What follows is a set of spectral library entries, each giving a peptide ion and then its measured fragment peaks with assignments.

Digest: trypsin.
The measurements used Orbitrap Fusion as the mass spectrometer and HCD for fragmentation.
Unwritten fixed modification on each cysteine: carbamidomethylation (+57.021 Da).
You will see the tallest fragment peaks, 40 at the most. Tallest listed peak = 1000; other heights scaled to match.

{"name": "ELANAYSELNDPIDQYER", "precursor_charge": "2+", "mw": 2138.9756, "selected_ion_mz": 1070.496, "peaks": [[159.091, 57], [173.464, 576], [175.119, 196, "y1"], [186.087, 150, "int AN"], [204.087, 69], [215.139, 178, "a2"], [228.134, 66, "int LN"], [243.134, 121, "b2"], [257.124, 105, "int ANA"], [268.166, 57], [304.162, 108, "y2"], [314.172, 83, "b3"], [325.187, 66], [328.162, 81], [365.183, 55], [375.167, 101], [410.204, 57, "b4-H2O"], [454.230, 80, "int PIDQ"], [467.224, 98, "y3"], [481.240, 311, "b5-H2O"], [499.252, 161, "b5"], [522.254, 56], [595.284, 355, "y4"], [617.290, 63, "int PIDQY"], [710.311, 137, "y5"], [768.334, 93], [821.874, 58], [855.370, 67], [920.446, 1000, "y7"], [1035.474, 164, "y8"], [1068.471, 64], [1149.518, 302, "y9"], [1262.602, 297, "y10"], [1391.642, 193, "y11"], [1449.686, 79], [1461.658, 80, "y12-NH3"], [1478.675, 490, "y12"], [1641.740, 237, "y13"], [1712.774, 99, "y14"], [1826.814, 63, "y15"]]}
Reliability: near certain, 99%

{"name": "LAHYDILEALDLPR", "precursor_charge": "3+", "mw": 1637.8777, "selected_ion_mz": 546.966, "peaks": [[136.075, 633, "imm. Y"], [143.117, 172], [147.111, 242], [157.132, 292, "a2"], [159.091, 170], [171.111, 100], [173.127, 166], [173.463, 361], [175.117, 404, "y1"], [183.111, 119], [185.127, 216, "b2"], [185.163, 148], [187.106, 103], [199.179, 206, "int IL-CO"], [201.122, 297, "int DI-CO"], [215.137, 245, "int LE-CO"], [219.147, 190], [227.174, 103, "int IL"], [229.116, 175, "int DI"], [233.163, 107], [243.132, 212, "int LE"], [246.154, 95], [247.142, 257], [255.143, 180, "y2-NH3"], [272.170, 316, "y2"], [300.153, 104, "int ALD"], [322.185, 194, "b3"], [385.253, 602, "y3"], [500.279, 1000, "y4"], [545.327, 99], [600.273, 318, "b5"], [613.362, 500, "y5"], [674.363, 123], [684.400, 414, "y6"], [713.356, 513, "b6"], [813.439, 265, "y7"], [822.444, 243], [826.440, 176, "b7"], [955.479, 216, "b8"], [1026.516, 141, "b9"]]}
Reliability: near certain, 99%